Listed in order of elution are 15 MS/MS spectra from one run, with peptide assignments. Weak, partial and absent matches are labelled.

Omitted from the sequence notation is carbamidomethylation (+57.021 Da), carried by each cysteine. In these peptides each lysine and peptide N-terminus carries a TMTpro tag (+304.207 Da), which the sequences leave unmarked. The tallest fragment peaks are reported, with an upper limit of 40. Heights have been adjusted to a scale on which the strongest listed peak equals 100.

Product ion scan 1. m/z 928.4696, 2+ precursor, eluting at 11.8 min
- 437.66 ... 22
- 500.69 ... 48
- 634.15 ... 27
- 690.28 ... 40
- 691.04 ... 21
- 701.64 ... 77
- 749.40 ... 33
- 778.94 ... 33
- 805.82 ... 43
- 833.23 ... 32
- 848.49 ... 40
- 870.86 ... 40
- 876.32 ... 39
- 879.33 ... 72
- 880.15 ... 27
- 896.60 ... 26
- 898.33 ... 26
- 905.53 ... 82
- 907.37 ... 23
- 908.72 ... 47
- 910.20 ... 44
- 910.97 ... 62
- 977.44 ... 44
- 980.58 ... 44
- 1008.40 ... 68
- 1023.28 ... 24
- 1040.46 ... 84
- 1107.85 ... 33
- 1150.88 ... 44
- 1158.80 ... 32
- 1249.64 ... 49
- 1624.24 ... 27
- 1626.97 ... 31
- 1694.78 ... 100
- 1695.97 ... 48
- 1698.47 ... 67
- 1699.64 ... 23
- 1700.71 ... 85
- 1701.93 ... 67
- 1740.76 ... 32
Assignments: 879.33 [y9], 1008.40 [y10], 1249.64 [y13], 749.40 [b5], 848.49 [b6], 977.44 [b7], 880.15 [y9 M+1]
Peptide: SQSAAVT(fo)PSSSTSSAR [0.35]
Neutral mass: 1854.925 Da

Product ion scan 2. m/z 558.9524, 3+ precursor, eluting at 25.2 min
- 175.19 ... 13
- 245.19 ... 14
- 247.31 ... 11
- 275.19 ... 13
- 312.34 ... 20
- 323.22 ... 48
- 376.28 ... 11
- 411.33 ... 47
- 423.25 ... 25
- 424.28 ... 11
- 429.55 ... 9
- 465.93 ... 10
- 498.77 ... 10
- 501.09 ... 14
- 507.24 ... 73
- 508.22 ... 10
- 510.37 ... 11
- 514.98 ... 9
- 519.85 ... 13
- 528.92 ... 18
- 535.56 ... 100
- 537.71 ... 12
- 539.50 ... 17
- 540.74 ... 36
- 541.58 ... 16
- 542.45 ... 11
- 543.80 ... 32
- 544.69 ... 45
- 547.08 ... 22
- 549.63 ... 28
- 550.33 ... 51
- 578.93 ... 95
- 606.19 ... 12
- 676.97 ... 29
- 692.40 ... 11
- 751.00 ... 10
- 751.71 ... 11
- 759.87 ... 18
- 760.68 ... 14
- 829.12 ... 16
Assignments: -
Peptide: no confident match
Neutral mass: 1673.835 Da

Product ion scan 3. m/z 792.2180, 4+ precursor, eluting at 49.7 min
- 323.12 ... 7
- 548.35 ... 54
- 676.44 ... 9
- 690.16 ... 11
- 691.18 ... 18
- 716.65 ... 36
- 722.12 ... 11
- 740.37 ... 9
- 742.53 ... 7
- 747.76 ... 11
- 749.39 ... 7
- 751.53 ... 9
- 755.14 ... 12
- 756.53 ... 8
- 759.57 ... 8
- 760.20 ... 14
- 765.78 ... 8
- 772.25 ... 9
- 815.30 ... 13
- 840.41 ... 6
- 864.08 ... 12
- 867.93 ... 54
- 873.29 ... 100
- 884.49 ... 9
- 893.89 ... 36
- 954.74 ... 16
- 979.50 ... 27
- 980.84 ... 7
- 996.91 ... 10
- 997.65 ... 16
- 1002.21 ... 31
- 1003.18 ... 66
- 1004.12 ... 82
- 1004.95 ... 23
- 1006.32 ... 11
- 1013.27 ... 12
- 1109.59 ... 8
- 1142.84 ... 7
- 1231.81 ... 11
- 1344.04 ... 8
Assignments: 716.65 [y8++], 893.89 [y11++], 1109.59 [y12++], 740.37 [y12+++], 722.12 [b4], 867.93 [b10++], 755.14 [b12+++], 840.41 [b15+++], 772.25 [y9-H2O++], 548.35 [y2 or b2], 815.30 [y14+++ or b14-H2O+++], 873.29 [y16+++ or b16+++], 884.49 [y6-H2O or y11-H2O++]
Peptide: QDSSPQKPQEPKPTGVPK with an M+1 precursor [0.80]
Neutral mass: 3164.843 Da (M+1 peak)

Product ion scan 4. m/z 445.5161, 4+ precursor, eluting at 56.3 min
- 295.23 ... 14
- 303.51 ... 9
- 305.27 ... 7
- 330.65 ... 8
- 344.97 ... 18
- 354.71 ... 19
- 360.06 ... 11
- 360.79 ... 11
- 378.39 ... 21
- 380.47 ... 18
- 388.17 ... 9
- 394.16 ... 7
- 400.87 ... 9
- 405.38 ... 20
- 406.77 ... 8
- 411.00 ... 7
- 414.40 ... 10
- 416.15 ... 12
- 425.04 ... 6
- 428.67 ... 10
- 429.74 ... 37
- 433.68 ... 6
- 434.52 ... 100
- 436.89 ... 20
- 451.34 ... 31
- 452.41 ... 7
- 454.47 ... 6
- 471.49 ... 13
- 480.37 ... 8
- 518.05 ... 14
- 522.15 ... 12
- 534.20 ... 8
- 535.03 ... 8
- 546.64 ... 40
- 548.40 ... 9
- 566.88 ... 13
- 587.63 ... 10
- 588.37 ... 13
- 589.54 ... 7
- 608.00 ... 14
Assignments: 451.34 [y1], 411.00 [y5++], 454.47 [y6++], 546.64 [y8++], 295.23 [b2++], 344.97 [b3++], 380.47 [b4++], 436.89 [b5++], 480.37 [b6++], 452.41 [y1 M+1]
Peptide: HFVALSTNT(-h2o)AK [0.70]; or HFVALST(-h2o)NTAK [0.15]
The fragments leave the site open.
Neutral mass: 1778.035 Da

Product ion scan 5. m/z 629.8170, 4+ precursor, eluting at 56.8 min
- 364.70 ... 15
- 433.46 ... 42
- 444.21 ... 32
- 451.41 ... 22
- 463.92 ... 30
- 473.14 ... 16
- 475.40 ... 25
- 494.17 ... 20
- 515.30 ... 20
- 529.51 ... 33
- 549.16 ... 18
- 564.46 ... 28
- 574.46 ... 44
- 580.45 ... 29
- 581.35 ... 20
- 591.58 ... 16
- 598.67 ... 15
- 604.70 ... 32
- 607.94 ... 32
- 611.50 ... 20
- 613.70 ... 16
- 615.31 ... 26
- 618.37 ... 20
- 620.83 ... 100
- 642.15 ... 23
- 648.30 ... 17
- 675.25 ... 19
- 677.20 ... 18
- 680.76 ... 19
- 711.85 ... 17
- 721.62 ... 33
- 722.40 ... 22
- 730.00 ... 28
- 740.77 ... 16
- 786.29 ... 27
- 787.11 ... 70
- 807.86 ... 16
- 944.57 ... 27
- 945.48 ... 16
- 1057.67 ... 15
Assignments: 475.40 [y4], 574.46 [y5], 1057.67 [y10], 529.51 [y10++], 433.46 [b1], 944.57 [b6], 730.00 [b11++], 945.48 [b6 M+1]
Peptide: QPPTSEPMASQPEGSLVDGQR with an M+1 precursor [0.70]
Neutral mass: 2515.239 Da (M+1 peak)

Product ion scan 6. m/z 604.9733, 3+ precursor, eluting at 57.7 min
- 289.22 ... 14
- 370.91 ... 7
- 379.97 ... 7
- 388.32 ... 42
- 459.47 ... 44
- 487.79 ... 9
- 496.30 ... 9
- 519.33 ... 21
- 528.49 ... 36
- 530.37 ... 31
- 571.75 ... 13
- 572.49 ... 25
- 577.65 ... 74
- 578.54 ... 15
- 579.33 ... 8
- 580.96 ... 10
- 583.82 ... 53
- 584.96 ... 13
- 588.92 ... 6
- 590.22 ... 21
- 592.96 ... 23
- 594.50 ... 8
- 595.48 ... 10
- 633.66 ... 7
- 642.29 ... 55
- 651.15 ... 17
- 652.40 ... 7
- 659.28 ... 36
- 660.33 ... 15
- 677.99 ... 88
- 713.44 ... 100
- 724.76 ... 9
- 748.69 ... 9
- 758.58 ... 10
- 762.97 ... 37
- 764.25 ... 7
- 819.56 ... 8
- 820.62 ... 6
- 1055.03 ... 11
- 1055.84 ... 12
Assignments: 289.22 [y2], 388.32 [y3], 459.47 [y4], 530.37 [y5], 659.28 [y6], 758.58 [y7], 379.97 [y7++], 528.49 [b6++], 577.65 [b7++], 642.29 [b8++], 677.99 [b9++], 713.44 [b10++], 762.97 [b11++], 370.91 [y7-H2O++], 519.33 [a2 or b6-H2O++], 660.33 [y6 M+1]
Peptide: QNYS(fo)TEVEAAVNR [0.45]; or QNYST(fo)EVEAAVNR [0.40]
The fragments leave the site open.
Neutral mass: 1811.898 Da

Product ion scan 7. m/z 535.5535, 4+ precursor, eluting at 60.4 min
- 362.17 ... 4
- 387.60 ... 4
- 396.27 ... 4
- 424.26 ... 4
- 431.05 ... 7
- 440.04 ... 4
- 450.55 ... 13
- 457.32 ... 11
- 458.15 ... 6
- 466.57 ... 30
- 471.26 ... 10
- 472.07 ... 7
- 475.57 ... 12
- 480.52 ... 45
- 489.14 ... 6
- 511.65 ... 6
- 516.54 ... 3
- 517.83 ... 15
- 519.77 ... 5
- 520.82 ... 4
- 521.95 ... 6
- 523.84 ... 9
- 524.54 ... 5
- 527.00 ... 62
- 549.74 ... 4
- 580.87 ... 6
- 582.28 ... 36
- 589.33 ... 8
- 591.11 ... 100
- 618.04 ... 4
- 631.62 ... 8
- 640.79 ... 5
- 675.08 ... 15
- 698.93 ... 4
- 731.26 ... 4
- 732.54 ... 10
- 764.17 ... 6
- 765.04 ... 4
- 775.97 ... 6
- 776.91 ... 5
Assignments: 582.28 [y7++], 631.62 [y8++], 675.08 [y9++], 450.55 [y9+++], 732.54 [y10++], 775.97 [y11++], 517.83 [y11+++], 362.17 [b1], 589.33 [b3], 457.32 [b2-H2O], 480.52 [b7-H2O++]
Peptide: GLNSDSVTEET(-h2o)LRK [0.45]; or GLNSDSVTEE(-h2o)TLRK [0.25]; or GLNSDSVT(-h2o)EETLRK [0.10]
The fragments leave the site open.
Neutral mass: 2138.185 Da

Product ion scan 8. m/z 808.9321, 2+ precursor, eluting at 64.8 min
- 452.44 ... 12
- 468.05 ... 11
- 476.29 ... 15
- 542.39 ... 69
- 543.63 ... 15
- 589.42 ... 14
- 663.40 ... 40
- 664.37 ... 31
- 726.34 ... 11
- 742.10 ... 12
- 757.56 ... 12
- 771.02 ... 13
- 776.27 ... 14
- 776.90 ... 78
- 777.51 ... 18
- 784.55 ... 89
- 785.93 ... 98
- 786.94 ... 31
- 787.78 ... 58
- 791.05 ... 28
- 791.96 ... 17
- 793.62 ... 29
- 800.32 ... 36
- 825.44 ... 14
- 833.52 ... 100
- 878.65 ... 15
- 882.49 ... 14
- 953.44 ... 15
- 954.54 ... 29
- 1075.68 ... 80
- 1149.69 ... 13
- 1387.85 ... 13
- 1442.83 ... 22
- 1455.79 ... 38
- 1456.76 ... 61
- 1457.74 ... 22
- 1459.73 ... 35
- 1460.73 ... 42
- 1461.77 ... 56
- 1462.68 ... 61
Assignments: 542.39 [y5], 784.55 [y7], 476.29 [b2], 589.42 [b3], 833.52 [b5], 1075.68 [b7], 1442.83 [b11], 882.49 [y8-NH3], 800.32 [parent-H2O++]
Peptide: GNLT(fo)DLEPNGVR [0.40]
Neutral mass: 1615.850 Da

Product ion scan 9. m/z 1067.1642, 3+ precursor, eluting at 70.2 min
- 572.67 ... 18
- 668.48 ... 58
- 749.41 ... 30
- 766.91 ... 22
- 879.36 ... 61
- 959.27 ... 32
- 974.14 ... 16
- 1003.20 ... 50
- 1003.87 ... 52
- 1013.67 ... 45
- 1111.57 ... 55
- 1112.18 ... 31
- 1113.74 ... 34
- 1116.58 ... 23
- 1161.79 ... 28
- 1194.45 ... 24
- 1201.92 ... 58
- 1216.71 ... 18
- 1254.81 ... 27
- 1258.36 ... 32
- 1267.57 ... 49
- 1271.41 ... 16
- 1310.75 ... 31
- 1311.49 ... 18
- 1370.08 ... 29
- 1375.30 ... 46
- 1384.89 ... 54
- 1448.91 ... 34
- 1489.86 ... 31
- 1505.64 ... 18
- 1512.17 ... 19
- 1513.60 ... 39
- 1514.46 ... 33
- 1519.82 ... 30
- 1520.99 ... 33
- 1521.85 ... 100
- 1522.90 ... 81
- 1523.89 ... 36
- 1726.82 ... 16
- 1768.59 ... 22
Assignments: 1003.87 [y15++], 1116.58 [y17++], 1201.92 [y19++], 668.48 [b3], 1194.45 [b8], 1310.75 [b21++], 1375.30 [b22++]
Peptide: FTDEGNPEPVNNNGYSCVPSDEK + a sodium ion in place of a proton (+21.982 Da) (site open) [0.40]
Neutral mass: 3198.471 Da

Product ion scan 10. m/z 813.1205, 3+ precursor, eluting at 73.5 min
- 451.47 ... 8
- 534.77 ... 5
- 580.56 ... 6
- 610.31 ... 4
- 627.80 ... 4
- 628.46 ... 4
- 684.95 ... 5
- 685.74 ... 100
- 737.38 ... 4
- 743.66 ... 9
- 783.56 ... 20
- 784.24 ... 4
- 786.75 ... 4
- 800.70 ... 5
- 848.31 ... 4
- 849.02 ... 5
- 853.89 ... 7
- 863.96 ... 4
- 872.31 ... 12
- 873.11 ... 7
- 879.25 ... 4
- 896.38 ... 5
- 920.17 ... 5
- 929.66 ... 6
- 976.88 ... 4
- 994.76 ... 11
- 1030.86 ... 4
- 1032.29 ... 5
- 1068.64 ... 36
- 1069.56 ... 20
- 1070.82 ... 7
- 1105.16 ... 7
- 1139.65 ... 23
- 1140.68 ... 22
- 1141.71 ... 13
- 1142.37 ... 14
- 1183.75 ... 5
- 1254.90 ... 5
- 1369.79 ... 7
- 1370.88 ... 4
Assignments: 451.47 [y1], 580.56 [y2], 743.66 [y3], 872.31 [y4], 1068.64 [y6], 1183.75 [y7], 1254.90 [b6], 1369.79 [b7], 685.74 [b7++], 783.56 [b9++], 848.31 [b10++], 929.66 [b11++], 800.70 [y11-H2O++], 873.11 [y4 M+1], 1069.56 [y6 M+1], 1370.88 [b7 M+1]
Peptide: KT(-h2o)DGVYDPVEYEK [0.45]; or KTD(-h2o)GVYDPVEYEK [0.40]
The fragments leave the site open.
Neutral mass: 2436.340 Da

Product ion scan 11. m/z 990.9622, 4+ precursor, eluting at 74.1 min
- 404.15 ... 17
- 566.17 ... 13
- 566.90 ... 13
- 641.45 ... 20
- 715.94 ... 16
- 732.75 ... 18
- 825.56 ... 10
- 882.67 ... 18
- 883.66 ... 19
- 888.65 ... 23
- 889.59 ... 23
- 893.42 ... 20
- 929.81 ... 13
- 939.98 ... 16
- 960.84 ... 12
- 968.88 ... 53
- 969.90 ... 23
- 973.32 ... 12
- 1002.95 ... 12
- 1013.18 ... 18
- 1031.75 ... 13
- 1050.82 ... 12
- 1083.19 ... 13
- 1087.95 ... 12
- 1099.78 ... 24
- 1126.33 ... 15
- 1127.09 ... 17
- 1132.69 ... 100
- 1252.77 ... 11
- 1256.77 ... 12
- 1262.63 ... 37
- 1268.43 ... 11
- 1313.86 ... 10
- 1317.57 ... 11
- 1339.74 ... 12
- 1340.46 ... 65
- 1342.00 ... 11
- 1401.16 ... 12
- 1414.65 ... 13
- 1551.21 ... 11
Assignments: 566.17 [y2], 641.45 [y9++], 968.88 [y14++], 1256.77 [y19++], 404.15 [b1], 1340.46 [b21++], 1317.57 [b10-H2O], 1083.19 [y7 or b17-H2O++]
Peptide: VPTEEEDGSSLEADMECPNQRPTESSDVDK with an M+1 precursor [0.50]; or VPTEEEDGSSLEADMECPN(deam)QRPTESSDVDK [0.05]; or VPTEEEDGSSLEADMECPNQ(deam)RPTESSDVDK [0.05]
Neutral mass: 3959.820 Da (M+1 peak)

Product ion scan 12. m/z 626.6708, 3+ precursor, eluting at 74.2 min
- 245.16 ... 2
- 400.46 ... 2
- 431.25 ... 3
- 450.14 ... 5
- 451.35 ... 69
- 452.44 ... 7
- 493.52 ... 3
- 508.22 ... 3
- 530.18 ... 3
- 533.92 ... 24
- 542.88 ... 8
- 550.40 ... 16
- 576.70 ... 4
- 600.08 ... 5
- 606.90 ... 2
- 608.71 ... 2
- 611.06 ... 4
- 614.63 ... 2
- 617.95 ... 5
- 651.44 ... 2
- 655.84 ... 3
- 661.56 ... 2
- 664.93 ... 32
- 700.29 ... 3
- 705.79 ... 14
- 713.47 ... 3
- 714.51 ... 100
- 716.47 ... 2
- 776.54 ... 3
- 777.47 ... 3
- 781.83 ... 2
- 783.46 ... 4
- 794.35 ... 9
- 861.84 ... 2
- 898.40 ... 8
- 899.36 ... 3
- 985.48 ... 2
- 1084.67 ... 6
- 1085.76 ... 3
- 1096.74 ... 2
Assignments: 451.35 [y1], 550.40 [y2], 794.35 [y4], 898.40 [b5], 985.48 [b6], 1084.67 [b7], 542.88 [b7++], 664.93 [b9++], 714.51 [b10++], 776.54 [y4-H2O], 777.47 [y4-NH3], 533.92 [b7-H2O++], 655.84 [b9-H2O++], 705.79 [y10++ or b10-H2O++], 452.44 [y1 M+1], 899.36 [b5 M+1], 1085.76 [b7 M+1]
Peptide: YS(fo)TDVSVDEVK [0.50]; or YST(fo)DVSVDEVK [0.40]
The fragments leave the site open.
Neutral mass: 1876.991 Da

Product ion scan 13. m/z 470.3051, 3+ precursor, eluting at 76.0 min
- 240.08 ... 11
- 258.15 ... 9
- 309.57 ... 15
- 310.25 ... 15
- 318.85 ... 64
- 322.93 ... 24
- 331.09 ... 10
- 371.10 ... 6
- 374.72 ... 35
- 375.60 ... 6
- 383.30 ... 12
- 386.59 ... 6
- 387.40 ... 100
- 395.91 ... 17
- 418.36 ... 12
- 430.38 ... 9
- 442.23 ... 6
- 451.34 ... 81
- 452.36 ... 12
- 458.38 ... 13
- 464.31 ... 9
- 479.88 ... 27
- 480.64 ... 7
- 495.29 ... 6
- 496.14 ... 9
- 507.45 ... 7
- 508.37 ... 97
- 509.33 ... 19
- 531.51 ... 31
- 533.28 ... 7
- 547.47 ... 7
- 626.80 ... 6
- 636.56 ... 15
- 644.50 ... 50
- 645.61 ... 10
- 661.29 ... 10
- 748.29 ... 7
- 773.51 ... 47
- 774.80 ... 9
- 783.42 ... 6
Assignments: 451.34 [y1], 508.37 [y2], 636.56 [y3], 318.85 [y3++], 383.30 [y4++], 418.36 [b1], 531.51 [b2], 644.50 [b3], 322.93 [b3++], 773.51 [b4], 387.40 [b4++], 479.88 [b6++], 442.23 [b5-H2O++], 464.31 [parent-H2O+++], 452.36 [y1 M+1], 509.33 [y2 M+1], 645.61 [b3 M+1]
Peptide: LLLEQGK [0.90]
Cleavages seen: 6 of 6
Neutral mass: 1407.893 Da

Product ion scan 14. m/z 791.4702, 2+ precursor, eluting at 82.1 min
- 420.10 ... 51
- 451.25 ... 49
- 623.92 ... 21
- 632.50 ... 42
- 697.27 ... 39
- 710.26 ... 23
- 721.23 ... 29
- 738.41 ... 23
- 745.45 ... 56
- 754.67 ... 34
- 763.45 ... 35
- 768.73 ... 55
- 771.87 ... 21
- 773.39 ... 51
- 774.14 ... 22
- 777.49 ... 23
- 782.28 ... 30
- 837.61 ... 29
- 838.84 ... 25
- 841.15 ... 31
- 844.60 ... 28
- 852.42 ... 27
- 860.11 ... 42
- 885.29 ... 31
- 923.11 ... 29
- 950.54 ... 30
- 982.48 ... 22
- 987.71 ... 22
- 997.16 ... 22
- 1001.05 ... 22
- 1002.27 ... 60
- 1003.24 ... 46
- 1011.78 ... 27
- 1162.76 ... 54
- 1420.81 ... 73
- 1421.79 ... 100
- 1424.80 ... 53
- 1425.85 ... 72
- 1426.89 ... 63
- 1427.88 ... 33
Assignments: 451.25 [y1], 738.41 [y4], 837.61 [y5], 950.54 [y6], 1162.76 [y8], 420.10 [b1], 632.50 [b3], 745.45 [b4], 844.60 [b5], 721.23 [y4-NH3], 782.28 [parent-H2O++]
Peptide: DVIIVDS(fo)GK [0.70]
Neutral mass: 1580.926 Da

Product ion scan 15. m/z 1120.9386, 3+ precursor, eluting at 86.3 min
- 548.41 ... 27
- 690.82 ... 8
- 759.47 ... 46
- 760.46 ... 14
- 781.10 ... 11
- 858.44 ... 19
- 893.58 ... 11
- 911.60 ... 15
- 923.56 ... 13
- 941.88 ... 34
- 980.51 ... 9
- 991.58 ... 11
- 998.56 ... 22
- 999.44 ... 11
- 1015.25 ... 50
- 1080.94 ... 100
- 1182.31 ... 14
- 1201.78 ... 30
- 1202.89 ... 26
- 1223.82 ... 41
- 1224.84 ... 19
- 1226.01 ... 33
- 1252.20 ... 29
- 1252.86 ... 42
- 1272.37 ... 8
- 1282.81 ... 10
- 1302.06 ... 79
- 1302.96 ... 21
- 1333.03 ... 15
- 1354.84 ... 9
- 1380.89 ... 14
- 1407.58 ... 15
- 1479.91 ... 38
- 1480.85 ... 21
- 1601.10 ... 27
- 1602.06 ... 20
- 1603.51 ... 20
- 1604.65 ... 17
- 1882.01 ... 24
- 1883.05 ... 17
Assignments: 548.41 [y2], 759.47 [y4], 858.44 [y5], 1201.78 [y8], 1882.01 [y14], 941.88 [y14++], 1182.31 [y18++], 1226.01 [y19++], 1333.03 [y21++], 911.60 [b6], 998.56 [b7], 1380.89 [b10], 1479.91 [b11], 1015.25 [b16++], 1080.94 [b17++], 1252.20 [b20++], 1302.06 [b21++], 1407.58 [b23++], 980.51 [b7-H2O], 760.46 [y4 M+1], 999.44 [b7 M+1], 1480.85 [b11 M+1], 1883.05 [y14 M+1]
Peptide: SFGTTISPWVVPMDALMPFVVPNPK, carrying a sodium ion in place of a proton (+21.982 Da) at an undetermined site [0.40]
Neutral mass: 3359.794 Da

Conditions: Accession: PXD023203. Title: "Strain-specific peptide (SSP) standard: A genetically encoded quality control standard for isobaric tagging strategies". Taxon: Mus musculus. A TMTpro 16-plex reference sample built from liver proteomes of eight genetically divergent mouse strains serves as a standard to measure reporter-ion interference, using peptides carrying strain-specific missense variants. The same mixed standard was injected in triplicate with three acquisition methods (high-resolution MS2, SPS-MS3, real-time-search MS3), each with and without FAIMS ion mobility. Experimental condition: material: liver; mixed channels: liver from 8 mouse strains (129S1/SvImJ, A/J, C57BL/6J, CAST/EiJ, NOD/ShiLtJ, NZO/HlLtJ, PWK/PhJ, WSB/EiJ). Proteolysis: trypsin. Recorded with CID fragmentation (instrument: Orbitrap Eclipse). Low-resolution MS/MS; allow 0.5 m/z on fragment masses.